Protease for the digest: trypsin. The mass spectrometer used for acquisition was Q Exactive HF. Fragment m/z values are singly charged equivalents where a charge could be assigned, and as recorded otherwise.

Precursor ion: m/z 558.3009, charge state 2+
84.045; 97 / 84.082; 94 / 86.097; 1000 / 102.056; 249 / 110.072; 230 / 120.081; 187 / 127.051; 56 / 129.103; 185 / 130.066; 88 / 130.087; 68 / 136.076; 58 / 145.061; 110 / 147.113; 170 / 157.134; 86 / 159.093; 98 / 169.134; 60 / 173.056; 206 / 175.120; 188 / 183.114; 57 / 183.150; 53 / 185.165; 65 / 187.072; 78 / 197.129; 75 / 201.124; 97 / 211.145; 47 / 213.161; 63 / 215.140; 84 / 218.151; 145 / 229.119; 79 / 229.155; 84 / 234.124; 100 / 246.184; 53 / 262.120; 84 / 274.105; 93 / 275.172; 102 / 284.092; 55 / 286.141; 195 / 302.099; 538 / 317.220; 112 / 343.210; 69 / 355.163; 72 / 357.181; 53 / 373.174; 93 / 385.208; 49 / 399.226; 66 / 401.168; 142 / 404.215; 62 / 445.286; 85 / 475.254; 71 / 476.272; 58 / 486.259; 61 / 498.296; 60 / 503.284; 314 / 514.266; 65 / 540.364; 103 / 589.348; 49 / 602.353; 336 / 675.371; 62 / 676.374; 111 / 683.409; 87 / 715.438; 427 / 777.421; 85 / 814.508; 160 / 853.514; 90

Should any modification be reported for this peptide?
Yes, this peptide has deamidation on N1.

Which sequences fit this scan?
N(deam)GEVLVGEVAK
Certainty: 0.98
Not ruled out: none

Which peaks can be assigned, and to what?
immonium E-18 (84.045), immonium K-17 (84.082), immonium L/I (86.097), immonium E (102.056), y1-18 (129.103), y1-17 (130.087), a2 (145.061), y1 (147.113), b2 (173.056), internal-VL-28 (185.165), internal-GE (187.072), y2-17 (201.124), internal-VL (213.161), y2 (218.151), internal-EV (229.119), a3 (274.105), b3-18 (284.092), internal-GEV (286.141), b3 (302.099), y3 (317.220), internal-GEVA (357.181), a4 (373.174), internal-VGEV (385.208), internal-GEVL (399.226), b4 (401.168), y5-17 (486.259), y5 (503.284), y6 (602.353), y7 (715.438), y8 (814.508)

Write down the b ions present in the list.
b2, b3 and b4.

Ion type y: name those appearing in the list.
y1, y2, y3, y5, y6, y7 and y8.

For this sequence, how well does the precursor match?
We calculate m/z 558.3008, so the error is +0.2 ppm.